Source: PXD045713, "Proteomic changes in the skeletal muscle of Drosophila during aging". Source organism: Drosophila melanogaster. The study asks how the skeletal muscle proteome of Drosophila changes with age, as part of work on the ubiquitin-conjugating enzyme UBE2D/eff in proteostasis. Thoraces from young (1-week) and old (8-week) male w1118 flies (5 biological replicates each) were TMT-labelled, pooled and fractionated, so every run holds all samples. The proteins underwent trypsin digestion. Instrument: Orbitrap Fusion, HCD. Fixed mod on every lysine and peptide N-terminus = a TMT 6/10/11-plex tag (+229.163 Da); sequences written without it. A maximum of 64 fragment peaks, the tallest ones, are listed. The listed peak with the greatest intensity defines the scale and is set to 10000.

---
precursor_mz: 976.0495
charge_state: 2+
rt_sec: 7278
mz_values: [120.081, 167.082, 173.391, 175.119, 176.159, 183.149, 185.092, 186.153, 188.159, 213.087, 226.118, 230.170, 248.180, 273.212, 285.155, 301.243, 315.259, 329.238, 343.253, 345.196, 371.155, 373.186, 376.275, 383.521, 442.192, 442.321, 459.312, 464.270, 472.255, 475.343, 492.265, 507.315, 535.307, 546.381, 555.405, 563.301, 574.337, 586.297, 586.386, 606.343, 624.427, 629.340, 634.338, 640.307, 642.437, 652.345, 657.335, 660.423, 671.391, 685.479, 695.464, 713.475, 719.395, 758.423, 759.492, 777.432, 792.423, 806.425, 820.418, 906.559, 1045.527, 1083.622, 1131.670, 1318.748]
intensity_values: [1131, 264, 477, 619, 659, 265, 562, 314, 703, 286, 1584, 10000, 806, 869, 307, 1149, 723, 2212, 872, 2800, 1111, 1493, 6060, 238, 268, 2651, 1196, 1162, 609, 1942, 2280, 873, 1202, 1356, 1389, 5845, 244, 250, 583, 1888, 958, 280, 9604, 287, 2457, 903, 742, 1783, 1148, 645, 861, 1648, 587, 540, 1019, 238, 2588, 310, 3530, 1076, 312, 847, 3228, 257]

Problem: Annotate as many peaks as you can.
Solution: 376.275 y1, 475.343 y2, 546.381 y3, 660.423 y4, 759.492 y5, 906.559 y6, 1131.670 y8, 345.196 b1, 492.265 b2, 563.301 b3, 634.338 b4, 820.418 b5, 1045.527 b7, 464.270 a2, 535.307 a3, 606.343 a4, 792.423 a5, 226.118 internal PQ, 285.155 internal VNA, 373.186 internal PQF, 472.255 internal PQFV, 586.297 internal PQFVN, 657.335 internal PQFVNA, 120.081 immonium F, 230.170 tag ion

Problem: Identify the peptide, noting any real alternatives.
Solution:
1. DFAAWPQFVNAVK	0.99

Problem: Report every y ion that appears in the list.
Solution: y1, y2, y3, y4, y5, y6 and y8.

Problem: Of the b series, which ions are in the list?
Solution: b1, b2, b3, b4, b5 and b7.

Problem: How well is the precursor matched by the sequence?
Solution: The m/z calculates to 976.0457, so the error is +3.9 ppm.